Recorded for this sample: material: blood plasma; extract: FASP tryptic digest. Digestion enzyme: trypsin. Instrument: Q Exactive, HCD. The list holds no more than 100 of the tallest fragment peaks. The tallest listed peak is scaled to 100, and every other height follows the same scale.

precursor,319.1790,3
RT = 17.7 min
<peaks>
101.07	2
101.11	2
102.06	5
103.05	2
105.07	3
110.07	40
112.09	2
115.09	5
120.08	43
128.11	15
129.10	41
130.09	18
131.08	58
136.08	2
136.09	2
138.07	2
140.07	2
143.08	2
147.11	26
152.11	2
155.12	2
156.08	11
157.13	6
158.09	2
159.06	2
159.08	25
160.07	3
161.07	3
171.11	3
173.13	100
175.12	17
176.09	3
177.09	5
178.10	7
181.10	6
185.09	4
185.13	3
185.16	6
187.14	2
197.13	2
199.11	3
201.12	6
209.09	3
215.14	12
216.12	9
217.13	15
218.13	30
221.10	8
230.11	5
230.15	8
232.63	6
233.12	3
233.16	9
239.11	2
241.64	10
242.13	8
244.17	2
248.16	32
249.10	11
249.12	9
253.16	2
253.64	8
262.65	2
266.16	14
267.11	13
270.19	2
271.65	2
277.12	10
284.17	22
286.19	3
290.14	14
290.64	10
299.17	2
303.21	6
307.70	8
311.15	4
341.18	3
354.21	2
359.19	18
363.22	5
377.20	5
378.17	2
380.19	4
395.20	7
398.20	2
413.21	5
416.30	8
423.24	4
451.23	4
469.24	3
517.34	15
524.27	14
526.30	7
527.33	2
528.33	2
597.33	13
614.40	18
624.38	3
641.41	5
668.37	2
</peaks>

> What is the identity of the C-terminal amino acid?
Lysine, symbol K.

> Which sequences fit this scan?
  SISAALEHK | 99%

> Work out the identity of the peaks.
101.11 imm. K, 102.06 imm. E, 110.07 imm. H, 129.10 y1-H2O, 130.09 y1-NH3, 147.11 y1, 173.13 a2, 201.12 b2, 230.11 int. SAA, 266.16 y2-H2O, 284.17 y2, 299.17 y5^2, 341.18 b4-H2O, 359.19 b4, 380.19 int. LEH, 395.20 y3-H2O, 413.21 y3, 451.23 int. ALEH, 526.30 y4, 597.33 y5, 668.37 y6